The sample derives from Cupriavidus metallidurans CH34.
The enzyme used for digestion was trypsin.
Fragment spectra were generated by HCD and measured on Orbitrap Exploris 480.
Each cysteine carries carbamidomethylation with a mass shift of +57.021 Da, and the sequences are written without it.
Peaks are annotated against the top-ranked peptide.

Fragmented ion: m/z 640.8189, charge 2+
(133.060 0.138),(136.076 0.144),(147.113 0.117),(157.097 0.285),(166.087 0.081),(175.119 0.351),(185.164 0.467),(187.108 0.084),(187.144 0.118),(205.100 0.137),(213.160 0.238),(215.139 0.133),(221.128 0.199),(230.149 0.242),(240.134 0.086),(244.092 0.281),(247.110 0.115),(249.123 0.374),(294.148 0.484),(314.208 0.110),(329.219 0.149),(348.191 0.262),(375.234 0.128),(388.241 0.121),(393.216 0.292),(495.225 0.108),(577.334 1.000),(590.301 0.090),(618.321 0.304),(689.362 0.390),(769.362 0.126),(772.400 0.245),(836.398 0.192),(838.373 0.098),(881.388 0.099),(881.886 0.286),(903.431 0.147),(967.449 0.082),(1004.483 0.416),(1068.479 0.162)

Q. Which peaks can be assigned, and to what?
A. y1 (175.119), a2 (185.164), b2 (213.160), internal GAD (244.092), b3 (314.208), y3 (375.234), y6 (618.321), y7 (689.362), y8-64 (772.400), y8 (836.398), y9-64 (903.431), y9 (967.449), y10-64 (1004.483), y10 (1068.479)

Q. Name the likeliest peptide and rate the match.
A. IVTMM[+15.9949]AGADSIR
ID confidence: 98%

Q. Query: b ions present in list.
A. b2 and b3.

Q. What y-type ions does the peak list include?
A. y1, y3, y6, y7, y8, y9 and y10.

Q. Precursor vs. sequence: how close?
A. With a calculated m/z of 640.8205, the error comes to -2.5 ppm.